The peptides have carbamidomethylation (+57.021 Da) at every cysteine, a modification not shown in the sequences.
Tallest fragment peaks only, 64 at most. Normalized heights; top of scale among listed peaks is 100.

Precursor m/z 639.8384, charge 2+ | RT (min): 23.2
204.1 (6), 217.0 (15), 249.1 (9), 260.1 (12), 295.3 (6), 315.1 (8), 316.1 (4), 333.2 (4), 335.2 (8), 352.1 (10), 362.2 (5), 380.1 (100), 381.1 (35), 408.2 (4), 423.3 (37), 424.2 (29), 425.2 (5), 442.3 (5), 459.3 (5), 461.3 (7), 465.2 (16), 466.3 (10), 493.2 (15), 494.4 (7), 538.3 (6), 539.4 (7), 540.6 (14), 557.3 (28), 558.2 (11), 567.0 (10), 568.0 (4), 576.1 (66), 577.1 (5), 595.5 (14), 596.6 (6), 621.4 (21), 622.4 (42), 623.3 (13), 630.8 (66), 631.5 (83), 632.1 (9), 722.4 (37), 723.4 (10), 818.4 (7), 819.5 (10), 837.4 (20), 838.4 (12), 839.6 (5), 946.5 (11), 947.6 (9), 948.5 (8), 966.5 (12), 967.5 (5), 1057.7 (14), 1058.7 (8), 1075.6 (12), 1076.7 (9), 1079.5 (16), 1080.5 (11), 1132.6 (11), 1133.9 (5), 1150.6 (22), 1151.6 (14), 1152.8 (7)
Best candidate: KALEDGGFKEGK - secure
Molecular formula: C56H91N15O19; Explained intensity: 44%; Backbone bonds with an ion: 9 of 11; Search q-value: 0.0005; Source protein: Putative ABC transport system substrate-binding protein (HNR31_001954, A0A7W0BY26); Organism: Thermaerobacillus caldiproteolyticus; Precursor neutral mass: 1277.662 Da
Peak labels: 204.1: y2; 295.3: b3-18; 315.1: y3-18; 333.2: y3; 442.3: b4; 461.3: y4; 538.3: b10^2; 539.4: b5-18; 540.6: y10^2; 557.3: b5; 558.2: b5 M+1; 567.0: b11^2 or y11-18^2; 576.1: y11^2; 630.8: precursor-18^2; 722.4: y7; 723.4: y7 M+1; 818.4: b8; 819.5: y8-18; 837.4: y8; 838.4: y8 M+1; 946.5: b9; 966.5: y9; 967.5: y9 M+1; 1075.6: b10; 1076.7: b10 M+1; 1079.5: y10; 1080.5: y10 M+1; 1132.6: b11; 1150.6: y11; 1151.6: y11 M+1

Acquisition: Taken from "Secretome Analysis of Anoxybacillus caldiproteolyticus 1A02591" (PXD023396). Biological source: Thermaerobacillus caldiproteolyticus. Sample details: strain: 1A02591; material: culture supernatant (secretome); medium: casein medium (0.3% casein, 0.2% yeast extract, artificial seawater, pH 7.5); time: 12 h growth at 55°C; extract: TCA/acetone precipitated proteins, trypsin digest; genome: JAEILW000000000. The peptides come from proteins digested with trypsin. Fragmentation was carried out by CID, with LTQ Orbitrap Elite as the instrument. MS2 resolution: low (0.5 m/z tolerance).